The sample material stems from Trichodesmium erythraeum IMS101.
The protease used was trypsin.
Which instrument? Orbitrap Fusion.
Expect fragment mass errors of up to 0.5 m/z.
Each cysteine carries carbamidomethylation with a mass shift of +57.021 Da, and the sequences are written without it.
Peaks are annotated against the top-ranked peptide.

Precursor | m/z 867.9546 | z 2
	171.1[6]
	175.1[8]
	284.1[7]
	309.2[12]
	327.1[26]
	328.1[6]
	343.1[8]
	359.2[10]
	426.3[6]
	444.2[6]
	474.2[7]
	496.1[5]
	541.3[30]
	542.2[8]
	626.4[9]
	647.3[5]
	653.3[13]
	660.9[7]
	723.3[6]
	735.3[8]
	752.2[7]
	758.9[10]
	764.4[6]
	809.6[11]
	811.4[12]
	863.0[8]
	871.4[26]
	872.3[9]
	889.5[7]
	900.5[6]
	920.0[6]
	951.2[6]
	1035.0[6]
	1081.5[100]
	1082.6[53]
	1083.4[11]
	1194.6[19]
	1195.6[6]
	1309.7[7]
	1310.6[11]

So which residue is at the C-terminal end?
Arginine, R.

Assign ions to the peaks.
y1 +R	175.1
y3 +AI	359.2
y4 +D	474.2
y8	871.4
y10 +PI	1081.5
y11 +I	1194.6
y12 +D	1309.7
b3 +PTQ	327.1
b4 +V	426.3
b5 +D	541.3
b3-H2O	309.2
a2	171.1
a6	626.4
a7	723.3
b5 13C	542.2
y8 13C	872.3
y10 13C	1082.6
y11 13C	1195.6

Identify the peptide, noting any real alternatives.
PTQVDIPIPANDDAIR - firm

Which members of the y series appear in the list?
y1, y3, y4, y8, y10, y11 and y12.

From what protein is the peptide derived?
Small ribosomal subunit protein uS2 (rpsB, Q116Q2), residues 193 to 208.

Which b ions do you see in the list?
b3, b4 and b5.